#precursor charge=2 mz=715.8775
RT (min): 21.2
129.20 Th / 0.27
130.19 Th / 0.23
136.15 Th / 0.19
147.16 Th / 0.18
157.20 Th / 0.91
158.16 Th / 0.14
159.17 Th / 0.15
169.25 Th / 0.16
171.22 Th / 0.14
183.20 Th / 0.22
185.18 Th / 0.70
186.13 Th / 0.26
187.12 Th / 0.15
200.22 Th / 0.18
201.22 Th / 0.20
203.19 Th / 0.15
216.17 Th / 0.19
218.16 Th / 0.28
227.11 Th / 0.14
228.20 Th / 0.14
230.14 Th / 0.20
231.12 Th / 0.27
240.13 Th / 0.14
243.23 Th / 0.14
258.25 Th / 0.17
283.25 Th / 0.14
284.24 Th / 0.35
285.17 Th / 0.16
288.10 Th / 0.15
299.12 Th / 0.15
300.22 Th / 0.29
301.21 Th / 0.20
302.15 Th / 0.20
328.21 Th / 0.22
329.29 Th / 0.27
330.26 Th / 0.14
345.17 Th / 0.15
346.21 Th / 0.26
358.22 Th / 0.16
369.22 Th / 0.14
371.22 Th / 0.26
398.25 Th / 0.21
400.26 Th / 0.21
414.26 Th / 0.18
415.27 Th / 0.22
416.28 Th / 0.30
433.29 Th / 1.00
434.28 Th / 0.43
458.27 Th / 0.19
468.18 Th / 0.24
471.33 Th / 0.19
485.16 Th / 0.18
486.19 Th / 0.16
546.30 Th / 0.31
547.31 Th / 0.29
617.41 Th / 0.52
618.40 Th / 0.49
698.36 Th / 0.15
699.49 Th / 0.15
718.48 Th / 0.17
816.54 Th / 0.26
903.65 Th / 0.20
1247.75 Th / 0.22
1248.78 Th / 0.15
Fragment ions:
y1 +K 147.16
y2 +A 218.16
y3 +Q 346.21
y4 +S 433.29
y5 +L 546.30
y6 +A 617.41
b2 +IA 185.18
b3 +D 300.22
b4 +D 415.27
y1-H2O 129.20
y2-H2O 200.22
y3-H2O 328.21
y4-NH3 416.28
b7-NH3 698.36
a2 157.20
Best match: IADDNSVVALSQAK [high, 99%]
Chemical formula: C60H103N17O23
Calculated monoisotopic mass: 1429.7413 Da
Error: -0.6 ppm
Explained intensity: 37%
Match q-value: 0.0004
From protein: vesicle-fusing ATPase (409377, A0A7M7GVC8)
Residues: 29-42
Taxon: Apis mellifera
Neutral mass: 1429.740 Da
Cleavage: one end was not made by the enzyme

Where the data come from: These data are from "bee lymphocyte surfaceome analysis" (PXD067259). The material is from Apis mellifera. Proteolysis: trypsin. Fragmentation: HCD; instrument: Orbitrap Exploris 240. MS2 resolution: low (0.5 m/z tolerance).